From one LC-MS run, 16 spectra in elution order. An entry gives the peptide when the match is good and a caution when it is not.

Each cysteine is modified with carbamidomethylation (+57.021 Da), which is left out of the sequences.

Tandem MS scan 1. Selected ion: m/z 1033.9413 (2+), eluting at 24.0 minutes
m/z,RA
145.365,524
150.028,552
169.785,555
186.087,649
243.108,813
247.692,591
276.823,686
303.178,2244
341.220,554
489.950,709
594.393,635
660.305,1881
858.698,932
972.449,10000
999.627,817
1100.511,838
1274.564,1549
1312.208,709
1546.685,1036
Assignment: GGQYDGSQSSQPSQNQDAGR
Estimated probability: 90%
PTMs: none; Calculated monoisotopic mass: 2065.8686 Da
Peak identities:
y9	972.449
y3	303.178
y6	660.305
y12	1274.564
y15	1546.685
y10	1100.511
b3	243.108
int. GQ	186.087

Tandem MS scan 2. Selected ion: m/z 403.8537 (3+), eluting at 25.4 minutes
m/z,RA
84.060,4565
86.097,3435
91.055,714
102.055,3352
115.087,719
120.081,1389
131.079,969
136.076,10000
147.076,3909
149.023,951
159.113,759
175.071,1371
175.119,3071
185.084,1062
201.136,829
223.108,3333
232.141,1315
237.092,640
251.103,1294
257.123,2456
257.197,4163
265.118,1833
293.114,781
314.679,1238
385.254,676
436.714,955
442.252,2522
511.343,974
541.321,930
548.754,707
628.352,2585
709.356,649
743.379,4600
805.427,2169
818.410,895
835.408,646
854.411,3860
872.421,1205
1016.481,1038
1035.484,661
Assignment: unknown

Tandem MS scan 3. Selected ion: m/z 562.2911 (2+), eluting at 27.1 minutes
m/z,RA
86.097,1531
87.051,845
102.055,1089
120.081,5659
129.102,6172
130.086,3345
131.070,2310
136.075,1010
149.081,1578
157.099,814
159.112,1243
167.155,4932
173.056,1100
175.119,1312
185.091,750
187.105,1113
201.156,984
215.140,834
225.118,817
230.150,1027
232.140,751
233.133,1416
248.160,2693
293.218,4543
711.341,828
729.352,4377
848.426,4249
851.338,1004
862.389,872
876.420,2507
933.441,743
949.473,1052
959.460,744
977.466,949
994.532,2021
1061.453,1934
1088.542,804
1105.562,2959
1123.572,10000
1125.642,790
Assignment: ELRESNFTK
Estimated probability: 80%
Peak identities:
precursor	1123.572
y1-H2O	129.102
Imm-F	120.081
b6	729.352
a7	848.426
y1-NH3	130.086
y2	248.160
b7	876.420
y8	994.532
Imm-L/I	86.097
a1	102.055
a8	949.473
y2-H2O	230.150
b8	977.466
a2	215.140
b6-H2O	711.341
b8-H2O	959.460

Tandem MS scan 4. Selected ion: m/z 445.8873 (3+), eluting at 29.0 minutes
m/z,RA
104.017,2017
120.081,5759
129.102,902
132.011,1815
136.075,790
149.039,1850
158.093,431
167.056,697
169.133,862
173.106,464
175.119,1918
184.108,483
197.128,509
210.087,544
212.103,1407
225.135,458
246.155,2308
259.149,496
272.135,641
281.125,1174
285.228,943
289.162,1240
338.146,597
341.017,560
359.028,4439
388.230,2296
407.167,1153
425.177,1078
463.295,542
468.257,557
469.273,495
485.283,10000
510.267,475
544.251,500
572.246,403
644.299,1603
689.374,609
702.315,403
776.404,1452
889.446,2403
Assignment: unassigned

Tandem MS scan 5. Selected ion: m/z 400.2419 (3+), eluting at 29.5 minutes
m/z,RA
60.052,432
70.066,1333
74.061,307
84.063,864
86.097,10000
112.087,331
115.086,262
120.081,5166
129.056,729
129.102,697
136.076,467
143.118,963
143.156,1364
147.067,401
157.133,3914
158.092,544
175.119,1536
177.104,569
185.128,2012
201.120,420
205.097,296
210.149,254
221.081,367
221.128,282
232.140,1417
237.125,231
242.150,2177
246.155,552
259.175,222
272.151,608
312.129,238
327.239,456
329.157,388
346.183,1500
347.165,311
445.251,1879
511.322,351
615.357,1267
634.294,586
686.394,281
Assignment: no confident match
Seems to contain ions of: LAGLVGNR/2 at m/z 400.24, with y1 175.119, b2 185.128, b3 242.150, y3 346.183, y4 445.251, b6 511.322, y6 615.357, y7 686.394

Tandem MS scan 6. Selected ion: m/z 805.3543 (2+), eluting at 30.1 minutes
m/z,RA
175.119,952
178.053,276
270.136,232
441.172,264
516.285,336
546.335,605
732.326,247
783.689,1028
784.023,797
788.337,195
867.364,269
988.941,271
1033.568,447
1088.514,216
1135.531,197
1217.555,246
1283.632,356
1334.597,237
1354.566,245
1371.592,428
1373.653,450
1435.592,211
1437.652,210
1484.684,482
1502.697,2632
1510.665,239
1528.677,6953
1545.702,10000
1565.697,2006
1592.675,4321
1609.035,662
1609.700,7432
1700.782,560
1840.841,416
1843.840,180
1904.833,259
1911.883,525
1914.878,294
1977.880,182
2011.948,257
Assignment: none found

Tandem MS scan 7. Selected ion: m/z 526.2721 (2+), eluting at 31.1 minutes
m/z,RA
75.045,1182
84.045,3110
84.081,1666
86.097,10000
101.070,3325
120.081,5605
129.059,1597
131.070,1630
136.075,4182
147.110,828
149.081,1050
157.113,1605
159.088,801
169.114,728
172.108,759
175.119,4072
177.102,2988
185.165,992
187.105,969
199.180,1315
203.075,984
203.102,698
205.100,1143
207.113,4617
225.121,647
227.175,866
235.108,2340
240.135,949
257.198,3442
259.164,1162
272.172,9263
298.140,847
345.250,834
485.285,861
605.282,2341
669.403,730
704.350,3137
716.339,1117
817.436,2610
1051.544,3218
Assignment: AYIVNNMAR
Estimated probability: 80%
Peak identities:
Imm-L/I	86.097
a2	207.113
Imm-Y	136.075
y1	175.119
y6	704.350
y7	817.436
y5	605.282
b2	235.108

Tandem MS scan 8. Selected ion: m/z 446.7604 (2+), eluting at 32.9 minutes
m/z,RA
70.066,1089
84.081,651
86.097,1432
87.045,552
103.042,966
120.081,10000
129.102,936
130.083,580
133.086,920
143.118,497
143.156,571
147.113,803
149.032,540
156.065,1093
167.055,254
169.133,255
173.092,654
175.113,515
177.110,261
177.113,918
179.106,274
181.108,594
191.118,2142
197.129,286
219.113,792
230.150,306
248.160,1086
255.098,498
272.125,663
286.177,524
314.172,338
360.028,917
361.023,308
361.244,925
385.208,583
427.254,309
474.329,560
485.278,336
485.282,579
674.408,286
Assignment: EAFALLTK
Estimated probability: 70%
Peak identities:
Imm-F	120.081
int. AF-CO	191.118
Imm-L/I	86.097
y2	248.160
y1-H2O	129.102
y3	361.244
y1	147.113
int. AF	219.113
a2	173.092
Imm-K-NH3	84.081
y4	474.329
y2-H2O	230.150

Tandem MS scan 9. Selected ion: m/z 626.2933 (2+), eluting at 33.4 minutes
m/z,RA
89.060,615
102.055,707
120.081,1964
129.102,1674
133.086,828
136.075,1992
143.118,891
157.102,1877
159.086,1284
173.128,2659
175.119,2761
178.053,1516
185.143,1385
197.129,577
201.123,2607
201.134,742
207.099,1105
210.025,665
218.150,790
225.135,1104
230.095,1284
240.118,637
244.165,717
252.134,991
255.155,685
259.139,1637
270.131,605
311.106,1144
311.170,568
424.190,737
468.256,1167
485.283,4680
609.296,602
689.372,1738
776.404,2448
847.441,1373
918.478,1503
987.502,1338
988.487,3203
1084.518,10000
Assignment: no reliable match

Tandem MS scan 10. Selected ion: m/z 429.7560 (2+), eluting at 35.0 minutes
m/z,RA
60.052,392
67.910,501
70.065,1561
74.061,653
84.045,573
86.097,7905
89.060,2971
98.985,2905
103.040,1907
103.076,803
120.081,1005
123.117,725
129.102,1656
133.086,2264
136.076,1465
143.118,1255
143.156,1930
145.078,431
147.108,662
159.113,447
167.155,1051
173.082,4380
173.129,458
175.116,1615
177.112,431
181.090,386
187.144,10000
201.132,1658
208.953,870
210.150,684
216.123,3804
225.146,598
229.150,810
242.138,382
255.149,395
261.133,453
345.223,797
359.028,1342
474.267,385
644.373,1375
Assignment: TIGIEGLR
Estimated probability: 55%
Peak identities:
a2	187.144
Imm-L/I	86.097
y1	175.116
y6	644.373
y3	345.223
a1	74.061
Imm-E-H2O	84.045
y4	474.267

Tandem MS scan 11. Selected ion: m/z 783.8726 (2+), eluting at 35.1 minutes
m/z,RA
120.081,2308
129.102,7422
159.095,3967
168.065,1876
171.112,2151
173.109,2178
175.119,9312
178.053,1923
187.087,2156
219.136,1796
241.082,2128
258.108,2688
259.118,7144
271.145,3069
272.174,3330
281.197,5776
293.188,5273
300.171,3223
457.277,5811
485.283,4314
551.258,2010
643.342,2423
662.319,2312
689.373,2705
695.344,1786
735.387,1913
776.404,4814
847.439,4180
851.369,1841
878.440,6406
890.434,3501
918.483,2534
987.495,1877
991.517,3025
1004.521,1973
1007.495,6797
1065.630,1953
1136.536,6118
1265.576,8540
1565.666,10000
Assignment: not identified

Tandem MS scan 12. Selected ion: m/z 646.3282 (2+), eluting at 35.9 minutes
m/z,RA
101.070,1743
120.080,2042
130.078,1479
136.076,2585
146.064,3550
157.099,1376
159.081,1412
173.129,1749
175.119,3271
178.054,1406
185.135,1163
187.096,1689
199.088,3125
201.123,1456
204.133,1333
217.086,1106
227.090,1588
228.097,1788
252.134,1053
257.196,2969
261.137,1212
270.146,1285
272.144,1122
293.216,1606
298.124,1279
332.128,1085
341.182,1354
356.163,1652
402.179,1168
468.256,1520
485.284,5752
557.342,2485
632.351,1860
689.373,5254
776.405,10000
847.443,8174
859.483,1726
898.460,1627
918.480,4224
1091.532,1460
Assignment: no confident match

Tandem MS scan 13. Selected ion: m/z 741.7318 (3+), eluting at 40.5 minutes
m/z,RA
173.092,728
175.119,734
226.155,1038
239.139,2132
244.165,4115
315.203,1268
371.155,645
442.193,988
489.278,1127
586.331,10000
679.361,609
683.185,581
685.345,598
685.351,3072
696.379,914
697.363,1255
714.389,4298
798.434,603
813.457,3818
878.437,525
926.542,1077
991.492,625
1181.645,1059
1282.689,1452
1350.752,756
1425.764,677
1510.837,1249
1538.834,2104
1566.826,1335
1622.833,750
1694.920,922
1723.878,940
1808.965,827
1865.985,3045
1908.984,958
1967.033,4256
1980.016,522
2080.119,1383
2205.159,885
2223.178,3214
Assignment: unassigned

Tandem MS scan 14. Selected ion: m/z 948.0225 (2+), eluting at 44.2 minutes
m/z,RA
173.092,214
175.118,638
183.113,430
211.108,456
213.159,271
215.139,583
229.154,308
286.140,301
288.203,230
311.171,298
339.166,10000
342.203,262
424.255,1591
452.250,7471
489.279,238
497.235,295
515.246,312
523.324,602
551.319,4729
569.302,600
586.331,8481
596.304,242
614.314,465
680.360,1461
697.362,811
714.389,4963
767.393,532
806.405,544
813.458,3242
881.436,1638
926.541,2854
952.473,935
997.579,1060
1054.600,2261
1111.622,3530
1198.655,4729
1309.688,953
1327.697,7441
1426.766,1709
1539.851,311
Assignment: no confident match

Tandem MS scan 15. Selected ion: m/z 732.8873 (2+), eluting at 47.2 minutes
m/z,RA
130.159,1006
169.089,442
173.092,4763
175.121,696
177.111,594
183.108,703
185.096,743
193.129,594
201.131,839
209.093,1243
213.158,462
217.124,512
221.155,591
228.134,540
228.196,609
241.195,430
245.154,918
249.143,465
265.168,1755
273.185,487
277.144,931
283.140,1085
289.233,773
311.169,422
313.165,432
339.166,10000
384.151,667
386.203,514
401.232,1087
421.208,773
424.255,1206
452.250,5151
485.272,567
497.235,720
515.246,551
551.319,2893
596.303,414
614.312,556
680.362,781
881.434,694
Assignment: unknown

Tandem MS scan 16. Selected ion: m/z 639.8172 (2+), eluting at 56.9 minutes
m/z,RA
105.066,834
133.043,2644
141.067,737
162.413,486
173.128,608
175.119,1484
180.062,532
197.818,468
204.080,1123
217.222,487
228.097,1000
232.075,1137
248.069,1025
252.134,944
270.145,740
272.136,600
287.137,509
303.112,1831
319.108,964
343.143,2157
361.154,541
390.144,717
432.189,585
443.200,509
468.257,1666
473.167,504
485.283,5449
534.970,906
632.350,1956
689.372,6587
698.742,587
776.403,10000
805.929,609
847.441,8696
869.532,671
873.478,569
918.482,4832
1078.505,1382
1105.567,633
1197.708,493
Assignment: unknown

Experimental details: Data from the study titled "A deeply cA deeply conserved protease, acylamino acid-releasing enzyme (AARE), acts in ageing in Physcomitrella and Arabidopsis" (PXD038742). The study examines the role of acylamino acid-releasing enzymes (AARE), proteases acting on oxidized proteins, in plant ageing in the moss Physcomitrella and in Arabidopsis. Proteomics here covers immunoprecipitations of Citrine-tagged PpAARE isoforms from Physcomitrella protonema to identify the tagged protein and its interaction partners, including other AARE isoforms. Sample details: organism: Physcomitrella patens. Protease used: trypsin. The data come from Q Exactive.